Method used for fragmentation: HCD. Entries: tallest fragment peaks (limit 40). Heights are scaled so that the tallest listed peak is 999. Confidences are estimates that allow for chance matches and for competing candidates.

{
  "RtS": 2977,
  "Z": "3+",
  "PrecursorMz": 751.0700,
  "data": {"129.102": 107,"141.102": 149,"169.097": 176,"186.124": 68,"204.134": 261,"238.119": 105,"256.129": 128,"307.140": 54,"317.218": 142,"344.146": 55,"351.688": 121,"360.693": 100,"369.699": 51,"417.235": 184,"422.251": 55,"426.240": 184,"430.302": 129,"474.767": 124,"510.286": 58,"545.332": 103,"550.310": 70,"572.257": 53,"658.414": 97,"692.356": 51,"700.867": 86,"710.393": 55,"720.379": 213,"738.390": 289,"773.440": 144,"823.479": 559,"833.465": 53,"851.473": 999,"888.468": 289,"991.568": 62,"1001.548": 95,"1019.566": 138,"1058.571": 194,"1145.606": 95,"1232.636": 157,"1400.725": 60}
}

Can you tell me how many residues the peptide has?
Residues: 22.

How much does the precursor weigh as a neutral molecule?
The neutral mass is 2250.188 Da, from (m/z − 1.00728) × 3.

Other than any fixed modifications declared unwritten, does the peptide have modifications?
No modifications to list.

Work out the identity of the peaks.
- y2 +GK, 204.134
- y3 +L, 317.218
- y4 +L, 430.302
- y5 +D, 545.332
- y6 +L, 658.414
- y7 +D, 773.440
- y8 +D, 888.468
- y9 +L, 1001.548
- y10 +G, 1058.571
- y11 +S, 1145.606
- y12 +S, 1232.636
- y14 +PA, 1400.725
- y14^2+, 700.867
- b4, 422.251
- b5 +Q, 550.310
- b7 +TS, 738.390
- b7^2+, 369.699
- b8 +L, 851.473
- b8^2+, 426.240
- b9^2+ +P, 474.767
- b10 +A, 1019.566
- b10^2+, 510.286
- y1-H2O, 129.102
- y2-H2O, 186.124
- y14-NH3^2+, 692.356
- b7-H2O, 720.379
- b7-H2O^2+, 360.693
- b8-H2O, 833.465
- b8-H2O^2+, 417.235
- a7, 710.393
- a8, 823.479
- a10, 991.568
- internal PA-CO, 141.102
- internal PA, 169.097
- internal PAS-H2O, 238.119
- internal PAS, 256.129
- internal LDD, 344.146

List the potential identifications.
RPPAQTSLPASSGLDDLDLLGK (confidence 0.99)

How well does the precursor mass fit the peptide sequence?
We calculate m/z 751.0691, so the error is +1.2 ppm.

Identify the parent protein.
ADP-ribosylation factor-binding protein GGA1 (GGA1, Q9UJY5), residues 407 to 428.

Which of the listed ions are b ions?
b4, b5, b7, b8, b9 and b10.